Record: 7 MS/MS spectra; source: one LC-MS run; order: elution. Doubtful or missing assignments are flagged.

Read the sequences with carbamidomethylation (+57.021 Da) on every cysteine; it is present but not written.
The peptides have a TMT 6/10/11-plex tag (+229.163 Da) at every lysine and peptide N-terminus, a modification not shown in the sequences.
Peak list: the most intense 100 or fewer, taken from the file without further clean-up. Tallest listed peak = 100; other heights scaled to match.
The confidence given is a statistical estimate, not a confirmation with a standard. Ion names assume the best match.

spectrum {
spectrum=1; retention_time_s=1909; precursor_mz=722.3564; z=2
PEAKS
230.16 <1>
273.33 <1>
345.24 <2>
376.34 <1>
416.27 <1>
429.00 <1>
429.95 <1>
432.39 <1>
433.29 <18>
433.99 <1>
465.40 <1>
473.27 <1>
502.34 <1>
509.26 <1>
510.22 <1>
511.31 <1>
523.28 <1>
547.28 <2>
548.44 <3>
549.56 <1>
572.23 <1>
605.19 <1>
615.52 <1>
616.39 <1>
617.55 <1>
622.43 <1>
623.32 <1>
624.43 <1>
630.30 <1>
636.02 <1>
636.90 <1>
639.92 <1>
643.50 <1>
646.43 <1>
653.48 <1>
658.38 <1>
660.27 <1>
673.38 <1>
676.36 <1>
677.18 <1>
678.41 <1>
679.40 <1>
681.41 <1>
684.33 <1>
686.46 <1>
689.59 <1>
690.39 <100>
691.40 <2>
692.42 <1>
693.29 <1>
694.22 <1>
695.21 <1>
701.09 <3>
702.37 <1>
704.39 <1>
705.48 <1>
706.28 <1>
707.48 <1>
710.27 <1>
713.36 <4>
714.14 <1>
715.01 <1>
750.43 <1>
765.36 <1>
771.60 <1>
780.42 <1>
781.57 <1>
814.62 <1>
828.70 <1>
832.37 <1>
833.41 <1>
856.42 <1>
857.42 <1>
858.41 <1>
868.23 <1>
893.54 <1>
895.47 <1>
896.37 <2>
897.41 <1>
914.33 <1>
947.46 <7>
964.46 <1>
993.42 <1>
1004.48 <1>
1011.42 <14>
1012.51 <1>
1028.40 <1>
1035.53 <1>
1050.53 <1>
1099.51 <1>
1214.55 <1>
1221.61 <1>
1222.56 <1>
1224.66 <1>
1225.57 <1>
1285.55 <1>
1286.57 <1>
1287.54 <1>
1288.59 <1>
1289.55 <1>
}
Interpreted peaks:
433.29: y2 +GK
548.44: y3 +N[Deamidated]
896.37: b6
1011.42: b7 +N[Deamidated]
713.36: prec-H2O++
549.56: y3 isotope
897.41: b6 isotope
1012.51: b7 isotope
Assignment: DAMM[Oxidation]AMN[Deamidated]GK, probability 95%; DAM[Oxidation]MAMN[Deamidated]GK, probability 5%
Modified residues: oxidation on M4 and deamidation on N7
Calculated monoisotopic mass: 1442.6973 Da
Mass error: +0.6 ppm

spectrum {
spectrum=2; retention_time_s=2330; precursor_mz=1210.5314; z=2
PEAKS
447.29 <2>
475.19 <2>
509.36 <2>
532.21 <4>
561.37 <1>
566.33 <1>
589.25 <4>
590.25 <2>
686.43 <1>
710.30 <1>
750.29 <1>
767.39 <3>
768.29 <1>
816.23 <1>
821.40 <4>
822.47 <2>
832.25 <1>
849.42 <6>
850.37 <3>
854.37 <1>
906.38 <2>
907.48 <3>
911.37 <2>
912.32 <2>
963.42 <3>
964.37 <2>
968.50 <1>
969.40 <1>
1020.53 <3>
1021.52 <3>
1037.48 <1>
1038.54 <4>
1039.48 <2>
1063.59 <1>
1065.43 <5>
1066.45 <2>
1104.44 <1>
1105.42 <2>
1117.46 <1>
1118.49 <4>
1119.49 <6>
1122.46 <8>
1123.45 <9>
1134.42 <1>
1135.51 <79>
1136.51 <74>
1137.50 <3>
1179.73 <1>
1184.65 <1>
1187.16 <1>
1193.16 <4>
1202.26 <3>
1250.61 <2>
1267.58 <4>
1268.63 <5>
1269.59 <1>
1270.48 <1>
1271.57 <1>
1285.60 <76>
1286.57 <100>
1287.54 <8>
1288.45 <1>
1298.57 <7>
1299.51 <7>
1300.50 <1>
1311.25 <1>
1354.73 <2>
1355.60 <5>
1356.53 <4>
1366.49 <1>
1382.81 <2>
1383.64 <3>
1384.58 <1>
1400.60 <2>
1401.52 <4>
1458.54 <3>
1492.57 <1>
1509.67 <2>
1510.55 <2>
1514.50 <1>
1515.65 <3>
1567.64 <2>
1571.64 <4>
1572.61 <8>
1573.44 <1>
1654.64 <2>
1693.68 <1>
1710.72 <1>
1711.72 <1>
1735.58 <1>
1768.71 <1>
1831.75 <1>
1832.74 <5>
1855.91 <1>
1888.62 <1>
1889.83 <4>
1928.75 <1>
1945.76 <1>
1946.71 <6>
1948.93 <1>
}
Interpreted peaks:
767.39: y9
911.37: y11 +GS
1065.43: y13 +PG
1122.46: y14 +G
1285.60: y15 +Y
1571.64: y19
475.19: b2 +NM
532.21: b3 +G
589.25: b4 +G
849.42: b6 +PY
963.42: b8 +GG
1020.53: b9 +G
1135.51: b10 +N[Deamidated]
1298.57: b11 +Y
1355.60: b12 +G
1123.45: b24++
1105.42: y14-NH3
1267.58: y15-H2O
1268.63: y15-NH3
1383.64: y16-NH3
907.48: y21-H2O++
1118.49: b10-NH3
821.40: a6
590.25: b4 isotope
768.29: y9 isotope
850.37: b6 isotope
964.37: b8 isotope
1066.45: y13 isotope
1269.59: y15-NH3 isotope
1299.51: b11 isotope
1356.53: b12 isotope
1384.58: y16-NH3 isotope
Assignment: NMGGPYGGGN[Deamidated]YGPGGSGGSGGYGGR, probability 99%
Modified residues: deamidation on N10
Calculated monoisotopic mass: 2419.0450 Da
Mass error: +1.3 ppm

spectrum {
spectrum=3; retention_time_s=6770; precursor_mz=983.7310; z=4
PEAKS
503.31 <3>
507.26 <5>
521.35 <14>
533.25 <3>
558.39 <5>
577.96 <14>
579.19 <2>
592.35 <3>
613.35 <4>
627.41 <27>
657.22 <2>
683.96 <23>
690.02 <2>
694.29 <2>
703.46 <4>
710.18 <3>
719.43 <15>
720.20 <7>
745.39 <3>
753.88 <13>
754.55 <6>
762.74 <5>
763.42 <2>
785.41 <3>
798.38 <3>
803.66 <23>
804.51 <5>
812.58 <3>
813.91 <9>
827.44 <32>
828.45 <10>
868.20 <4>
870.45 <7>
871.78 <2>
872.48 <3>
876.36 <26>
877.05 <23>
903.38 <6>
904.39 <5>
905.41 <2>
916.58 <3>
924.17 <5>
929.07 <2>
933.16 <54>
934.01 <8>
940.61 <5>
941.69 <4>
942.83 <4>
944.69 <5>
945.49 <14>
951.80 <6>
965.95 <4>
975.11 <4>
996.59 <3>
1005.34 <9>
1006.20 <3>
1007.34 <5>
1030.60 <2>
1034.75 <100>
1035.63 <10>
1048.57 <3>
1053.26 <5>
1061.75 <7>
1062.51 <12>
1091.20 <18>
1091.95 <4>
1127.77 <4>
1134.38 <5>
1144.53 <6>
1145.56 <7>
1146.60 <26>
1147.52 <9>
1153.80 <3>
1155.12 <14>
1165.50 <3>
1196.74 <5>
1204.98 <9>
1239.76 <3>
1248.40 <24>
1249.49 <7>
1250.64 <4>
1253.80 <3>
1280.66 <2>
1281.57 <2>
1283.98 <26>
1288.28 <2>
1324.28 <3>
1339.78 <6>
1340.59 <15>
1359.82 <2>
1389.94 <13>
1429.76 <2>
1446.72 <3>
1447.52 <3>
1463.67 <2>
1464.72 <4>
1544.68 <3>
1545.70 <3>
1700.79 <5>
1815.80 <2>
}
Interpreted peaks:
592.35: y3 +SEK
870.45: y5 +YD
1165.50: y8 +ASH
1280.66: y9 +D
813.91: y12++ +AQF
1034.75: y16++
1155.12: y18++ +QL
1204.98: y19++ +V
1248.40: y20++ +S
1283.98: y21++ +A
1340.59: y22++ +I
1389.94: y23++ +V
533.25: b3 +TSD
521.35: b7++
577.96: b8++ +L
627.41: b9++ +V
683.96: b10++ +I
719.43: b11++ +A
933.16: b15++
1153.80: b19++
803.66: y19+++ or b13-H2O++
876.36: a6 or b14++
1091.20: y17++ or y27+++
1281.57: y9 isotope
Assignment: TSDEQNHLVIASVQLPNDDAQFDASHYDSEK, probability 99%
Modified residues: only the fixed ones
Calculated monoisotopic mass: 3930.8914 Da
Mass error: +0.9 ppm

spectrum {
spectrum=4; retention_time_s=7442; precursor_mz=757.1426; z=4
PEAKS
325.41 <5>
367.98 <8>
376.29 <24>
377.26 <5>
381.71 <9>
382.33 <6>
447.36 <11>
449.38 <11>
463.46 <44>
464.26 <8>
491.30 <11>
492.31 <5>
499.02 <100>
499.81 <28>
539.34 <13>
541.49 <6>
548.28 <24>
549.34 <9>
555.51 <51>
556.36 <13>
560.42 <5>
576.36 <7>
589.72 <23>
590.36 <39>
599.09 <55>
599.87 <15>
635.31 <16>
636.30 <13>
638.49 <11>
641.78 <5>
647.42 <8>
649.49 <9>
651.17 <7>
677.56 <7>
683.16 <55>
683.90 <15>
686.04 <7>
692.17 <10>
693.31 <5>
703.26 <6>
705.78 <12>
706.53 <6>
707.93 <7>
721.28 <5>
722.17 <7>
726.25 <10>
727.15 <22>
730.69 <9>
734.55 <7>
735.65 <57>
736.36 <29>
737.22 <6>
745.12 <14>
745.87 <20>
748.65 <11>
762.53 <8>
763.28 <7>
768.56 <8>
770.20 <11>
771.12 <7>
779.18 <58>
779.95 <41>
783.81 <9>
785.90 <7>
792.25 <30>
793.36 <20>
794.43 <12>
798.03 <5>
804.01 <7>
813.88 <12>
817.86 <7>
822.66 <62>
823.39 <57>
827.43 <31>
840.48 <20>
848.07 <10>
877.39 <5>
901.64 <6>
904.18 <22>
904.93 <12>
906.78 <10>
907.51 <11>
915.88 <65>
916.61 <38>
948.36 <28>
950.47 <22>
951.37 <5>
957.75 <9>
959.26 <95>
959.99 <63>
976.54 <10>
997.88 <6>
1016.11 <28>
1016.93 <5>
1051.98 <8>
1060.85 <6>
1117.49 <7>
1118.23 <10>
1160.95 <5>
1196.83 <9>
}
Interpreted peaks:
376.29: y1 +K
491.30: y2 +D
548.28: y3 +G
635.31: y4 +S
730.69: y12++
779.18: y13++ +P
822.66: y14++ +S
915.88: y15++ +W
959.26: y16++ +S
649.49: b5
762.53: b6 +I
381.71: b6++
463.46: b7++ +Y
499.02: b8++ +A
555.51: b9++ +I
599.09: b10++ +S
692.17: b11++ +W
735.65: b12++ +S
783.81: b13++ +P
907.51: b7-H2O
377.26: y1 isotope
492.31: y2 isotope
549.34: y3 isotope
Assignment: AHD[Dehydrated]GGIYAISWSPDSTHLLSASGDK, probability 80%; none of these, probability 20%

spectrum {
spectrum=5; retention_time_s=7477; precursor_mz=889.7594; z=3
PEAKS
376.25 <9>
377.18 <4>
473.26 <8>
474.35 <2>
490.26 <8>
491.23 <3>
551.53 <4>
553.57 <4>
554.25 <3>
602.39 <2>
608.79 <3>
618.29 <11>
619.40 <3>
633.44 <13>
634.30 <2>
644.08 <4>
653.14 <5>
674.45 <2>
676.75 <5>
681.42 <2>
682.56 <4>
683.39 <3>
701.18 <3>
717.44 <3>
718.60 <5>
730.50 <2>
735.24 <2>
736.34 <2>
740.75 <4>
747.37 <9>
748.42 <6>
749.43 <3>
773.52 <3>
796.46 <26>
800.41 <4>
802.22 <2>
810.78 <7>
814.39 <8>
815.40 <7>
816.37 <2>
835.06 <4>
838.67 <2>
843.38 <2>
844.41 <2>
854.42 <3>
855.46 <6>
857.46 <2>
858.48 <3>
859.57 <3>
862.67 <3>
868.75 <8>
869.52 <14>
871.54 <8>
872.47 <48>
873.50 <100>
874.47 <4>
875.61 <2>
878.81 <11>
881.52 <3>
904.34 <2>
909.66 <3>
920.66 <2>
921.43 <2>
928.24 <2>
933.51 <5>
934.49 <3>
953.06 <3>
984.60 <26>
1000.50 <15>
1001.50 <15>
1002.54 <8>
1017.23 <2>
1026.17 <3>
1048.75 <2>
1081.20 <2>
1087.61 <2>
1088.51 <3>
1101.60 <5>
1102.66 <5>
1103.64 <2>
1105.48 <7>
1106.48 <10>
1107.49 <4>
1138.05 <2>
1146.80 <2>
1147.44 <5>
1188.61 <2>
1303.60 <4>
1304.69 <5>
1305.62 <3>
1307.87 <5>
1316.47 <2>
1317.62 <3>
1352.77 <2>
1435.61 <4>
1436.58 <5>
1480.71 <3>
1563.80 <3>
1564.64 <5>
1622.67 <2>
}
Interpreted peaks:
376.25: y1 +K
490.26: y2 +N
618.29: y3 +Q
747.37: y4 +E
933.51: y6 +GE
1105.48: y8 +GD
814.39: b5
1000.50: b6 +W
1101.60: b7 +T
1188.61: b8 +S
1303.60: b9 +D
473.26: y2-NH3
554.25: b3-H2O
796.46: b5-H2O
474.35: y2-NH3 isotope
491.23: y2 isotope
619.40: y3 isotope
748.42: y4 isotope
934.49: y6 isotope
Assignment: DNLT[Formyl]LWTSDMQGDGEEQNK, probability 85%; none of these, probability 15%
Modified residues: formylation on T4
Calculated monoisotopic mass: 2666.2536 Da
Mass error: +1.0 ppm

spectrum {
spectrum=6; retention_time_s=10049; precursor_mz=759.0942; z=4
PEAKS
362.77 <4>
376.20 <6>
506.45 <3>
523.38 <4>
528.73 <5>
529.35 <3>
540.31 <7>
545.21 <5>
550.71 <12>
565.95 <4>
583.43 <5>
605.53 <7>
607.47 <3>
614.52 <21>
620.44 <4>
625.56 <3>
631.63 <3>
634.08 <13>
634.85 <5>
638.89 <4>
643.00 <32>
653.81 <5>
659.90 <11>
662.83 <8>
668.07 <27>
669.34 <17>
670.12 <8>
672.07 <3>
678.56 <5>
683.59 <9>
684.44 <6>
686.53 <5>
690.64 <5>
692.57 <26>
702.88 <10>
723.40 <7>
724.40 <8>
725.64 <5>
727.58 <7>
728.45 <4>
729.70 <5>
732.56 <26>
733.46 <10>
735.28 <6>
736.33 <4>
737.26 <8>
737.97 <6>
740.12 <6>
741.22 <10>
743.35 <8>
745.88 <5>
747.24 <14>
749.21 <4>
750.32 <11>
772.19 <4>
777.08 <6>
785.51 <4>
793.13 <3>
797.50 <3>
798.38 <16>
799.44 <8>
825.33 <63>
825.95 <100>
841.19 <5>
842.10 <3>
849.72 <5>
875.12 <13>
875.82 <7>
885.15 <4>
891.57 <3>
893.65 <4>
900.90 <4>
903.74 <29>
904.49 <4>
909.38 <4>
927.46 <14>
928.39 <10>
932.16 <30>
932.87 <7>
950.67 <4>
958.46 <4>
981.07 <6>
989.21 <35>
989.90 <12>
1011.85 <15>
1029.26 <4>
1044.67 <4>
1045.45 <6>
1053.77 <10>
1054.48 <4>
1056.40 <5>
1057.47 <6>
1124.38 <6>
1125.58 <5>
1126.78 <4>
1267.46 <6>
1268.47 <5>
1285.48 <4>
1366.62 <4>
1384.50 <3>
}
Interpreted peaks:
724.40: y6
958.46: y8 +FS
668.07: y12++
732.56: y13++ +E
825.33: y14++ +W
550.71: y14+++
875.12: y15++ +V
903.74: y16++ +G
932.16: y17++ +G
989.21: y18++ +N
659.90: y18+++
1053.77: y19++ +E
702.88: y19+++
540.31: b2 +FY
669.34: b3 +E
798.38: b4 +E
927.46: b5 +E
614.52: b8++ +ENG
643.00: b9++ +G
909.38: b5-H2O
799.44: b4 isotope
928.39: b5 isotope
Assignment: FYEEEENGGVWEGFGDFSPTDVHR isolated at M+1, probability 55%; FYEEEEN[Deamidated]GGVWEGFGDFSPTDVHR, probability 40%

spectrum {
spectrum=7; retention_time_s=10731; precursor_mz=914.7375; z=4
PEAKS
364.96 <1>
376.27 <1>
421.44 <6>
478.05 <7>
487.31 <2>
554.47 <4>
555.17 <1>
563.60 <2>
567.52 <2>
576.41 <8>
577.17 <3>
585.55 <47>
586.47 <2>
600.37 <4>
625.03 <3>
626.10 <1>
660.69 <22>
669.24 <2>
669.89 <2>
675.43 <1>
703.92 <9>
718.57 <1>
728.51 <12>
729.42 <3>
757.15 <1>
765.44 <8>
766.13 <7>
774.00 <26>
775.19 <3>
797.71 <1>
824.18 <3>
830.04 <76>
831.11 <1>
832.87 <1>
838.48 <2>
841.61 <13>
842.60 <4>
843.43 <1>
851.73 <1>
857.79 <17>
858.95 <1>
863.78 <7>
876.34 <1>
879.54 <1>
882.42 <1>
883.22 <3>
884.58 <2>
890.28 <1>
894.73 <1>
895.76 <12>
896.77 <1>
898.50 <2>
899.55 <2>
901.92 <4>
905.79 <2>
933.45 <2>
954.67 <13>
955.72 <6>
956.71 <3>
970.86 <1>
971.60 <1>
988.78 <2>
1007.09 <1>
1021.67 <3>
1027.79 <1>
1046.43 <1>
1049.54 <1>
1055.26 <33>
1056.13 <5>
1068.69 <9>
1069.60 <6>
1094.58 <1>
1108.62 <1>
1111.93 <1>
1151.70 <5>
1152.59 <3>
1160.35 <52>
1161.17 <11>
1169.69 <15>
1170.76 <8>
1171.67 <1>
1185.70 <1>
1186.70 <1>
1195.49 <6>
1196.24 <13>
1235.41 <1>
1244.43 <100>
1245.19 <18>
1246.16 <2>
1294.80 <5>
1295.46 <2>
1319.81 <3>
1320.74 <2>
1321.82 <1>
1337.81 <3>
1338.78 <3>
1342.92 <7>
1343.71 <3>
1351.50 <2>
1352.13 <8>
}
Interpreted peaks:
576.41: y3 +TVK
838.48: y5 +YV
1055.26: y17++
703.92: y17+++
1160.35: y19++ +PL
774.00: y19+++
1244.43: y21++ +PA
830.04: y21+++
1294.80: y22++ +T
1352.13: y23++ +N
600.37: b4
728.51: b5 +Q
841.61: b6 +L
954.67: b7 +L
1068.69: b8 +N
1169.69: b9 +T
585.55: b9++
1337.81: b11 +PA
1319.81: b11-H2O
857.79: y22-H2O+++ or y22-NH3+++
895.76: y6 or y23-H2O+++
729.42: b5 isotope
842.60: b6 isotope
955.72: b7 isotope
1069.60: b8 isotope
1170.76: b9 isotope
1320.74: b11-H2O isotope
1338.78: b11 isotope
Assignment: VTGIQLLNTPAPLPTSCNPSDMSHGYVTVK, probability 99%
Modified residues: only the fixed ones
Calculated monoisotopic mass: 3654.9155 Da
Mass error: +1.5 ppm

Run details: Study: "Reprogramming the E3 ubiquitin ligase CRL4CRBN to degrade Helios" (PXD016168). Sample source (organism): Homo sapiens. Recorded for this sample: run type: fraction series; strain: Jurkat; material: cells; health: T-cell acute lymphoblastic leukemia cell line; time: 4 hours; tmt channels: vehicle (DMSO) x3, ALV1 1 µM, ALV2 1 µM; fraction: 3. Protein digestion was performed with trypsin. The measurements used Orbitrap Fusion Lumos as the mass spectrometer and CID for fragmentation. Fragment m/z values are accurate only to about 0.5.